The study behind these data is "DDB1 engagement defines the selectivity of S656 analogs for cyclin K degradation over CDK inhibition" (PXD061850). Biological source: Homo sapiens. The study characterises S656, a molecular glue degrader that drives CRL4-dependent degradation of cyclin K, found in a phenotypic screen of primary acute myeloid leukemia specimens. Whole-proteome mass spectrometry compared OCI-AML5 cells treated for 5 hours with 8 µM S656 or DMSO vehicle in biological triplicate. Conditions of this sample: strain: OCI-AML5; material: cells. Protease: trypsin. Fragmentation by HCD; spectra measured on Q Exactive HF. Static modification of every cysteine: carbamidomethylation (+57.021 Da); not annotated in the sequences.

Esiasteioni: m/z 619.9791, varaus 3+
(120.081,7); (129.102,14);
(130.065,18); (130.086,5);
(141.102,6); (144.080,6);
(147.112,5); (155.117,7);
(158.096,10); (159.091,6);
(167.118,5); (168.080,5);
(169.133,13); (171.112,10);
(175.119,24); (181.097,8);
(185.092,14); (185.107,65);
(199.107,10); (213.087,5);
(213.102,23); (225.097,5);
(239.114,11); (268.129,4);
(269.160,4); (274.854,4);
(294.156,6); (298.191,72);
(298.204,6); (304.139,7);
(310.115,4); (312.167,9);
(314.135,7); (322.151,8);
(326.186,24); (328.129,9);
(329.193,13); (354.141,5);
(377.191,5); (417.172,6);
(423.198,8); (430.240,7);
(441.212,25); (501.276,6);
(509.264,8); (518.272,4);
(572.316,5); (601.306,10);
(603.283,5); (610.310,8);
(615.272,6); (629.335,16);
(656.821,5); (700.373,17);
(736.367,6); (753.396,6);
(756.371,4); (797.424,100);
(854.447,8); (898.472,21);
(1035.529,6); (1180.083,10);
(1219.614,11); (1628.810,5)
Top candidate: [Delta:H(2)C(2)]-IWDPTPSHTPAGAATPGR
Conf.: 0.85
Calculated monoisotopic mass: 1856.9169 Da | Precursor error: -0.8 ppm | Matched intensity: 63% | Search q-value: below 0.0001 | From protein: Splicing factor 3B subunit 1 (SF3B1, O75533) | Species: Homo sapiens
Annotation: y9 (797.424), a2 (298.191), b3 (441.212), y1 (175.119), b2 (326.186), y10 (898.472), y8 (700.373), y7 (629.335), internal PS (185.092), y3 (329.193), y13 (1219.614), internal HT (239.114), y13-H2O++ (601.306), internal PT-CO (171.112), internal PT (199.107), y3-NH3 (312.167), b3-H2O (423.198), y11-H2O++ (509.264), y13++ (610.310), internal PT-H2O (181.097), internal PSH (322.151), internal DPT (314.135), y4 (430.240), internal PSH-H2O (304.139), y5 (501.276), y11 (1035.529), Imm-W (159.091), b6 (736.367), internal SH (225.097), internal DP (213.087), y6 (572.316), y11++ (518.272), b15-H2O++ (756.371)